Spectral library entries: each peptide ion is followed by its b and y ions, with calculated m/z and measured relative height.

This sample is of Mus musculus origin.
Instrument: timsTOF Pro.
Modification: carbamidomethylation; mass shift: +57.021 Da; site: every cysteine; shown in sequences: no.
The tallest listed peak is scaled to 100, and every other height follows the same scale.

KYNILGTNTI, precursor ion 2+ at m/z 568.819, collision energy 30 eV
347.193 34 y3
406.208 37 b3
448.240 28 y4
505.262 39 y5
519.293 50 b4
618.346 67 y6
632.377 100 b5
689.398 61 b6
731.430 30 y7
790.446 47 b7
904.489 60 b8
1005.536 79 b9
1008.536 6 y9

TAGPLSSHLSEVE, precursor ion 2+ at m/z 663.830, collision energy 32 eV
376.171 75 y3
463.203 39 y4
527.282 100 b6
800.378 80 y7
864.457 30 b9
887.411 75 y8
951.489 46 b10
1080.532 62 b11

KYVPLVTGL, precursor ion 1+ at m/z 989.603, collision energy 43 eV
391.234 100 b3
599.376 81 y6
601.371 59 b5
698.445 67 y7
700.439 54 b6
801.487 71 b7
861.508 26 y8